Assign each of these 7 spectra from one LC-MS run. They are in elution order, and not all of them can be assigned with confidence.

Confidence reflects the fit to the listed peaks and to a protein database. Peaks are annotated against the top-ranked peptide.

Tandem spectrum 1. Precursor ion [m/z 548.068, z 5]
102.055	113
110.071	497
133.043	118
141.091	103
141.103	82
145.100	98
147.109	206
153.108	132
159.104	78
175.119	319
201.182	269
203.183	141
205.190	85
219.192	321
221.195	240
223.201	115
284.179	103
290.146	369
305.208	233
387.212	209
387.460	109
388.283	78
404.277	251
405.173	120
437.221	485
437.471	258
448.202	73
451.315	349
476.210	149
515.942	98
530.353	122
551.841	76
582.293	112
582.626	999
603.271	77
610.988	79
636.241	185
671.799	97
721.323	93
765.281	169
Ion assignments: y1 +R = 175.12, y2 +D = 290.15, y3 +D = 405.17, y4 +A = 476.21, y5 +C(cam) = 636.24, y6 +E = 765.28, b1 +(itraq8)-V = 404.28, b4(2+) +HK(itraq8)E = 551.84, b9(3+) = 582.63, imm(E) = 102.06, imm(H) = 110.07, imm(C(cam)) = 133.04
Potential peptides:
1) (itraq8)-VHK(itraq8)EC(pam)C(cam)HGDLLEC(cam)ADDR (65%)

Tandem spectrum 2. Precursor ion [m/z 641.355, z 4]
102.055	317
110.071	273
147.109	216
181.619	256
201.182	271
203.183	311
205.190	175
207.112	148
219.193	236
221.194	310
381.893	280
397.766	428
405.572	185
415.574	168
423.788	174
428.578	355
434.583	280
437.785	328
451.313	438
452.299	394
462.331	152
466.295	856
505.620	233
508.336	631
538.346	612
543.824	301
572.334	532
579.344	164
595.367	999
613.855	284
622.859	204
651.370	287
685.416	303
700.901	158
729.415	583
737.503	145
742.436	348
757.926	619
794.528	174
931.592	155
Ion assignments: y1 +K(itraq8) = 451.31, y2 +S = 538.35, y3 +F = 685.42, b1 +(itraq8)-K(itraq8) = 737.50, b2 +H(cam) = 931.59, b2(2+) = 466.30, b4(2+) +PD = 572.33, b4(3+) = 381.89, b5(3+) +A = 405.57, b6(2+) +S = 651.37, b6(3+) = 434.58, b7(2+) +V = 700.90, b8(2+) +N = 757.93, b8(3+) = 505.62, imm(E) = 102.06, imm(H) = 110.07
Potential peptides:
1) (itraq8)-K(itraq8)H(cam)PDASVNFSEFSK(itraq8) (60%)
2) (itraq8)-K(itraq8)HPDASVNFSE(cam)FSK(itraq8) (5%)
Too few site-determining ions to place the modification firmly.

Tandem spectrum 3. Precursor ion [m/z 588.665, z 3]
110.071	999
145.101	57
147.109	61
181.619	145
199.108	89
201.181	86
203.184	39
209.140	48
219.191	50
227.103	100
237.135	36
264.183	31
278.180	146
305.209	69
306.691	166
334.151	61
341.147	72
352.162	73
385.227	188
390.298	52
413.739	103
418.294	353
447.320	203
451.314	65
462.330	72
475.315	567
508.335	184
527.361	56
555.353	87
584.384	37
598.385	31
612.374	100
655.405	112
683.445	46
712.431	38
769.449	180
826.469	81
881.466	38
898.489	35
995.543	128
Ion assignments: y1 +K(itraq8) = 451.31, y2 +F = 598.39, y3 +N = 712.43, y4 +E(cam) = 898.49, y5 +P = 995.54, b1 +(itraq8)-L = 418.29, b2 +H = 555.35, b2(2+) = 278.18, b4 +VD = 769.45, b4(2+) = 385.23, y4-NH3 = 881.47, a1 = 390.30, a2 = 527.36, internal HV-CO = 209.14, internal HV = 237.14, internal HVD = 352.16, imm(H) = 110.07, whole tag = 305.21
Potential peptides:
1) (itraq8)-LHVDPE(cam)NFK(itraq8) (90%)

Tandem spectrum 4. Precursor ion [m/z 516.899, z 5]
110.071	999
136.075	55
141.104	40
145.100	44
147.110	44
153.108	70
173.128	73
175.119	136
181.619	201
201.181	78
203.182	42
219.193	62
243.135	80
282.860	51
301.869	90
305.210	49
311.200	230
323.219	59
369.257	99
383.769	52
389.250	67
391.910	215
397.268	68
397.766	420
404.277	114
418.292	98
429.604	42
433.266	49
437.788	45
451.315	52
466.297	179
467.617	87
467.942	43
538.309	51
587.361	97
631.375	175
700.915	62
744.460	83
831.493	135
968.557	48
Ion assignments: y1 +R = 175.12, y3 +TL = 389.25, y5 +IE = 631.38, y6 +I = 744.46, y7 +S = 831.49, y8 +H = 968.56, b1(2+) +(itraq8)-K(itraq8) = 369.26, b2(2+) +H(cam) = 466.30, b2(3+) = 311.20, b4(2+) +LE = 587.36, b4(3+) = 391.91, b5(3+) +I = 429.60, b6(2+) +N = 700.92, b6(3+) = 467.62, b8(3+) +PD = 538.31, internal LE = 243.14, imm(H) = 110.07, whole tag = 305.21
Potential peptides:
1) (itraq8)-K(itraq8)H(cam)LEINPDHSIIETLR (55%)
2) (itraq8)-K(itraq8)HLE(cam)INPDHSIIETLR (20%)
Too few site-determining ions to place the modification firmly.

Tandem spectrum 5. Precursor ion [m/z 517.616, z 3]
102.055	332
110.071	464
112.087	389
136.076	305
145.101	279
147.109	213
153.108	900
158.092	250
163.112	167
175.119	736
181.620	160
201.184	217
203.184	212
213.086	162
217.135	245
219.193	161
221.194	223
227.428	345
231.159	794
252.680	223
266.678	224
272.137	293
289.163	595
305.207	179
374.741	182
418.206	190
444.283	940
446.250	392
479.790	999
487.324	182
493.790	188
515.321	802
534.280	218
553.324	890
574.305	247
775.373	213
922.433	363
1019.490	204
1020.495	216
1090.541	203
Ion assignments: y1 +R = 175.12, y2 +N = 289.16, y3 +E = 418.21, y6 +D(-h2o)LF = 775.37, y7 +F = 922.43, y8 +P = 1019.49, y9 +A = 1090.54, b1(2+) +(itraq8)-R = 231.16, b2(2+) +A = 266.68, b6(2+) = 493.79, y1-NH3 = 158.09, y2-NH3 = 272.14, b2-NH3 = 515.32, imm(E) = 102.06, imm(R-NH3) = 112.09, y8 isotope = 1020.50
Potential peptides:
1) (itraq8)-RAPFD(-h2o)LFENR (50%)
2) (itraq8)-RAPFDLFE(-h2o)NR (10%)
Too few site-determining ions to place the modification firmly.

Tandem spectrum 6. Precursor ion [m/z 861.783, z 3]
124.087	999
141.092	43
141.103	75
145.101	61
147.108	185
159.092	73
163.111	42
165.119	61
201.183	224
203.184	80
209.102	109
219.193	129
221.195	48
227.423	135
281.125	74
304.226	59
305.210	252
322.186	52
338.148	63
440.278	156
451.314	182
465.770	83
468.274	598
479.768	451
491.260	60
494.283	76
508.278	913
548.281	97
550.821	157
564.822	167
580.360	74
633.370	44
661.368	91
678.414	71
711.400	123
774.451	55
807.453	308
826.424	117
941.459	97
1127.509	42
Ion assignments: none made
Potential peptides: unknown

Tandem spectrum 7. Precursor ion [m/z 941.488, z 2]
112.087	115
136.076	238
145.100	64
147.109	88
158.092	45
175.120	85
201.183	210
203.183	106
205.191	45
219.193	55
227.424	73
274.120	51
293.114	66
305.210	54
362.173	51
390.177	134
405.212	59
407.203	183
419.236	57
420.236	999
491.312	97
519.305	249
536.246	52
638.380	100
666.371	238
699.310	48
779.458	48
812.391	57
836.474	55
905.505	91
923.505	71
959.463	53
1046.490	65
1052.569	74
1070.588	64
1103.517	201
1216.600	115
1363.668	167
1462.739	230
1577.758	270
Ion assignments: y1 +R = 175.12, y3 +YS(-h2o) = 407.20, y4 +E = 536.25, y5 +Y = 699.31, y6 +L = 812.39, y7 +F = 959.46, y8 +S = 1046.49, y9 +G = 1103.52, y10 +L = 1216.60, y11 +F = 1363.67, y12 +V = 1462.74, b1 +(itraq8)-D = 420.24, b2 +V = 519.31, b3 +F = 666.37, b4 +L = 779.46, b5 +G = 836.47, b6 +S = 923.51, b7 +F = 1070.59, y1-NH3 = 158.09, y3-NH3 = 390.18, b6-H2O = 905.51, b7-H2O = 1052.57, a2 = 491.31, a3 = 638.38, internal YE = 293.11, internal FLGS = 405.21, imm(R-NH3) = 112.09, imm(Y) = 136.08, whole tag = 305.21
Potential peptides:
1) (itraq8)-DVFLGSFLYEYS(-h2o)R (90%)

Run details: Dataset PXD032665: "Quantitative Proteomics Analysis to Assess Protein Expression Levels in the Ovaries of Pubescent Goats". Origin (species): Capra hircus. Conditions of this sample: strain: Anhui white goat; material: ovary; itraq mix: prepubertal and pubertal ovaries. The protein sample was treated with trypsin for digestion. Instrument = Q Exactive HF.